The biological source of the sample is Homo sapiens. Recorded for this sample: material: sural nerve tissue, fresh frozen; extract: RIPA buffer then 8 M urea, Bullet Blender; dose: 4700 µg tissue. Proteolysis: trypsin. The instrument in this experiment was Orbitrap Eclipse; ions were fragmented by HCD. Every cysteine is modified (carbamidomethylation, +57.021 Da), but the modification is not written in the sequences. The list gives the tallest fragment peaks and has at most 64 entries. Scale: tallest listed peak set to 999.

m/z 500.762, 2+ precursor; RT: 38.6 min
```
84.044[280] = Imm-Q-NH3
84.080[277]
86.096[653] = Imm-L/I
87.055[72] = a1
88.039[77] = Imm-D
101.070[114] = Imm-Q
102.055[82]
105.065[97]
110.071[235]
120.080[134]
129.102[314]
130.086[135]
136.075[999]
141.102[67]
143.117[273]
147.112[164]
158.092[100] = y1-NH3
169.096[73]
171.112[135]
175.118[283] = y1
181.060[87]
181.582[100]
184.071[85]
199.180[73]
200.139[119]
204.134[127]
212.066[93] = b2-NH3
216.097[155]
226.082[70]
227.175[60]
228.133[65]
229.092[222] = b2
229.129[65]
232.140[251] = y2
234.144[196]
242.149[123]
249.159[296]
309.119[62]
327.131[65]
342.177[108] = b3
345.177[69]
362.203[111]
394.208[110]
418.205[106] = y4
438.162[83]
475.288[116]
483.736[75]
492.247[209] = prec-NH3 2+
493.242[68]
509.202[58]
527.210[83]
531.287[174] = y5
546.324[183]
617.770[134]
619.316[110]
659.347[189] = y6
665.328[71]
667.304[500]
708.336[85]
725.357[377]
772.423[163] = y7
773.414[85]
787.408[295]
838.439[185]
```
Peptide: NNLQLADGR
Chance of being right: 99%
Competing matches: -
Formula: C40H69N15O15
Monoisotopic mass: 999.5098 Da
Explained intensity: 29%
Cleavages seen: 6 of 8
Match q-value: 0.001
From protein: Thrombospondin-4 (THBS4, P35443)
Protein positions: 115-123
Taxon: Homo sapiens